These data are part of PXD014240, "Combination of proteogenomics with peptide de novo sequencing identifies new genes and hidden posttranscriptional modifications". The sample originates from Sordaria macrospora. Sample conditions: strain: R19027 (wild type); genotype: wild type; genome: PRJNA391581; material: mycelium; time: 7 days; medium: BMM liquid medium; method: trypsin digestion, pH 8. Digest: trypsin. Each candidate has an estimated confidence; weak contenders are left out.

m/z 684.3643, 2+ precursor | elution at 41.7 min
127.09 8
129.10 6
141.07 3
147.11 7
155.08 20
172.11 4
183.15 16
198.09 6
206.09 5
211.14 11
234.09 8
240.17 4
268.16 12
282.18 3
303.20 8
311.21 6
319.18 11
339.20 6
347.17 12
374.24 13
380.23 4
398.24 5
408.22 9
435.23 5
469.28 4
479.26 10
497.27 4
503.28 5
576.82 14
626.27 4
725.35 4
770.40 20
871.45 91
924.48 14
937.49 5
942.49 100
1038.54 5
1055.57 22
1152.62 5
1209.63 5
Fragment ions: 147.11 -> y1 | 303.20 -> y3 | 374.24 -> y4 | 503.28 -> y5 | 770.40 -> y8 | 871.45 -> y9 | 942.49 -> y10 | 1055.57 -> y11 | 1152.62 -> y12 | 576.82 -> y12++ | 497.27 -> b6 | 129.10 -> y1-H2O | 924.48 -> y10-H2O | 1038.54 -> y11-NH3 | 141.07 -> b2-H2O | 198.09 -> b3-H2O | 408.22 -> b5-H2O | 479.26 -> b6-H2O | 469.28 -> a6 | 127.09 -> int GP-CO | 155.08 -> int GP | 183.15 -> int PL-CO | 211.14 -> int PL | 268.16 -> int GPL | 282.18 -> int PLA | 339.20 -> int GPLA
Best candidate: GTGPLATN[Ammonia-loss]GIEAGVK
Confidence in the match: 70%
Precursor neutral mass: 1366.714 Da